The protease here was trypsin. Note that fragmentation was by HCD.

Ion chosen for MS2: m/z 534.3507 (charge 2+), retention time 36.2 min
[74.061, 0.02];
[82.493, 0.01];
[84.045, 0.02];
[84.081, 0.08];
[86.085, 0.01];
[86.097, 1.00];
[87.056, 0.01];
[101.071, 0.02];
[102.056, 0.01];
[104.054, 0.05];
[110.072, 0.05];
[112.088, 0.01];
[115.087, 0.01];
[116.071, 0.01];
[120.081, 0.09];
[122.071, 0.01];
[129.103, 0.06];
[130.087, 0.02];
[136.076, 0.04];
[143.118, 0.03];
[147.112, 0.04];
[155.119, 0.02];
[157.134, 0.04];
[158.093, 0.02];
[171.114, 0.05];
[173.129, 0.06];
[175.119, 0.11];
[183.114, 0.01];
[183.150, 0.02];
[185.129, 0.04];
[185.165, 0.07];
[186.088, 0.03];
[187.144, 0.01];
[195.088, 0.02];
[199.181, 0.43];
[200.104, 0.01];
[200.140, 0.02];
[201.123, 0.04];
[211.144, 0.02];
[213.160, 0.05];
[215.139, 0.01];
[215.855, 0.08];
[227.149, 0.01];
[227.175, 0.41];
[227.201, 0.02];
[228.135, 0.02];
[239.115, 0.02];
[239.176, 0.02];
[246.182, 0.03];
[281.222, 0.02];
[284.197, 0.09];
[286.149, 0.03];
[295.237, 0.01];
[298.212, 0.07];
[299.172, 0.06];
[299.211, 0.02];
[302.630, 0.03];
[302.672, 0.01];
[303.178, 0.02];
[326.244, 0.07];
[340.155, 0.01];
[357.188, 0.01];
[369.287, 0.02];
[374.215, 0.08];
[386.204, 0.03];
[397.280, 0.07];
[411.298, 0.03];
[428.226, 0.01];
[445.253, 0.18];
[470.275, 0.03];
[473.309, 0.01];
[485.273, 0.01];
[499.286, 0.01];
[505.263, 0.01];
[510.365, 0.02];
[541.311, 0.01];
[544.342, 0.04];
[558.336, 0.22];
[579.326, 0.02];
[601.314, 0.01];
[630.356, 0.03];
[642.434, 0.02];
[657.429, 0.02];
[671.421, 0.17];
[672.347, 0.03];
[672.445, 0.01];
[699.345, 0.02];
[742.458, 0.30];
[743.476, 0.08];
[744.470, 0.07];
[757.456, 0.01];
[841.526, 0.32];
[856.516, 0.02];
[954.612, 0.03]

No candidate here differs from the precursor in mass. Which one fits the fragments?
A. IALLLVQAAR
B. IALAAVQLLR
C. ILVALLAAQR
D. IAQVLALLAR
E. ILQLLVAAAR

Best fit: C
In terms of matched b and y ions, the counts are 6 for A, 4 for B, 13 for C, 3 for D and 4 for E.

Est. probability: 0.99
Ions assigned: 86.097 -> L/I immonium, 199.181 -> a2, 227.175 -> b2, 841.526 -> y8, 742.458 -> y7, 558.336 -> y5, 445.253 -> y4, 671.421 -> y6, 175.119 -> y1, 284.197 -> internal LVA, 374.215 -> y3, 326.244 -> b3, 185.165 -> internal LV-CO, 298.212 -> internal ALL, 397.280 -> b4, 213.160 -> internal LV, 171.114 -> internal VA, 185.129 -> internal AL, 157.134 -> internal AL-CO, 143.118 -> internal VA-CO, 286.149 -> y2-NH3, 954.612 -> y9, 84.045 -> Q-NH3 immonium, 369.287 -> a4, 303.178 -> y2, 510.365 -> b5, 101.071 -> Q immonium, 158.093 -> y1-NH3, 428.226 -> y4-NH3, 112.088 -> R-NH3 immonium, 357.188 -> y3-NH3, 541.311 -> y5-NH3, 200.104 -> internal AQ